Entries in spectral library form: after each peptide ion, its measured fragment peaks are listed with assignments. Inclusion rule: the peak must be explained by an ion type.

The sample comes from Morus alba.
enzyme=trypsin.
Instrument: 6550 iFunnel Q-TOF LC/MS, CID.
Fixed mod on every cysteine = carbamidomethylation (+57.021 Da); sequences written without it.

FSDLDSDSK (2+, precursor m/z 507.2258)
120.080(100) "immonium F"
207.109(32) "a2"
234.148(17) "y2"
235.104(5) "b2"
332.120(16) "b3-H2O"
344.141(11) "int(DLD)"
350.129(9) "b3"
436.197(6) "y4"
463.216(5) "b4"
498.715(13) "parent-NH3++"
551.218(13) "y5"
664.315(20) "y6"
779.341(27) "y7"
866.370(56) "y8"
Conf.: confident

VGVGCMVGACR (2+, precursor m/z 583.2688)
72.080(100) "immonium V"
104.051(19) "immonium M"
157.096(12) "b2"
256.164(18) "b3"
295.175(6) "b4-H2O"
318.122(15) "y2-NH3"
427.174(19) "y7++"
455.684(7) "y8++"
463.215(35) "y4"
473.217(11) "b5"
505.225(32) "y9++"
525.218(9) "y10-NH3++"
533.733(5) "y10++"
562.283(19) "y5"
604.253(6) "b6"
693.314(21) "y6"
703.324(6) "b7"
831.386(5) "b9"
910.369(44) "y8"
1066.451(11) "y10"
Conf.: confident

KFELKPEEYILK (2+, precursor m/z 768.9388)
86.095(19) "immonium L/I"
129.100(100) "y1-H2O"
260.198(15) "y2"
501.265(19) "b8++"
646.384(37) "b5"
695.885(63) "b11++"
704.890(28) "y11++"
705.394(35) "y11++ iso1"
759.930(16) "parent-H2O++"
891.478(34) "y7"
1019.571(39) "y8"
1261.705(17) "y10"
Conf.: confident

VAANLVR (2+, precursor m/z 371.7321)
72.080(100) "immonium V"
86.097(14) "immonium L/I"
143.117(91) "a2"
171.110(52) "b2"
175.116(22) "y1"
274.186(12) "y2"
356.191(6) "b4"
363.221(5) "parent-NH3++"
387.271(4) "y3"
501.317(15) "y4"
555.314(3) "y5-NH3"
572.350(62) "y5"
643.387(31) "y6"
Conf.: confident